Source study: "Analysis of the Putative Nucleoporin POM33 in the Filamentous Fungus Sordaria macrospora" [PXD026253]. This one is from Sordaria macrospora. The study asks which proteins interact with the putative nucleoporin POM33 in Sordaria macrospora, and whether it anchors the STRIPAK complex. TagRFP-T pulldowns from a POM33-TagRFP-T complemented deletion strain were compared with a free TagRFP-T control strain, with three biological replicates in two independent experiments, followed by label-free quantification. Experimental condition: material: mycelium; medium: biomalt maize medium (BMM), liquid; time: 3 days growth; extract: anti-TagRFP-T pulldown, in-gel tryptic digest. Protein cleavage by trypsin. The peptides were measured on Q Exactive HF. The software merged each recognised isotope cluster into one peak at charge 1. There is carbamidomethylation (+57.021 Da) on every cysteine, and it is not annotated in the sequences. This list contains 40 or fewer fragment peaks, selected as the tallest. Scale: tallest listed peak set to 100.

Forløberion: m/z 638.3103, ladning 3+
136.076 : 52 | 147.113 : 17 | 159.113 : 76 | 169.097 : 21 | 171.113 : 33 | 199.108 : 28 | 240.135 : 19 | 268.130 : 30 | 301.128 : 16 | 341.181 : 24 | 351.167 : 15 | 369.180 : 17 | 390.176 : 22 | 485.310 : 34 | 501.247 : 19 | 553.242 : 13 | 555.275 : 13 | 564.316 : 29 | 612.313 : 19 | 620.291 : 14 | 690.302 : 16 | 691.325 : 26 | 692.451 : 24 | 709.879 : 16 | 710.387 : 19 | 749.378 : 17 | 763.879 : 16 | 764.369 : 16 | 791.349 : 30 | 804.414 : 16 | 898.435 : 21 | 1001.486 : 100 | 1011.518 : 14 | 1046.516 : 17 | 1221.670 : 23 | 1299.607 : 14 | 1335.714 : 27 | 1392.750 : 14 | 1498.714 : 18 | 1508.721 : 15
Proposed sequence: TPSTPAATGQPLTHYHSF - 0.90
Mods: none
Chemical formula: C86H125N23O27
Calculated mass: 1911.9115 Da
Error: -1.3 ppm
Backbone bonds with an ion: 8 of 17
Specificity: one end was not made by the enzyme
Order taken from the database: T1-P2, S3-T4, P5-A6, A7-Q10, P11-L12, H16-F18
Assignments: 390.18 (y3) | 553.24 (y4) | 690.30 (y5) | 791.35 (y6) | 1001.49 (y8) | 501.25 (y8(2+)) | 763.88 (y14(2+)) | 199.11 (b2) | 555.28 (b6) | 1508.72 (y14-H2O) | 268.13 (b3-H2O) | 369.18 (b4-H2O) | 171.11 (a2) | 169.10 (internal PA) | 240.14 (internal PAA) | 301.13 (internal HY) | 341.18 (internal TPAA) | 612.31 (internal PLTHY) | 749.38 (internal PLTHYH) | 136.08 (immonium Y)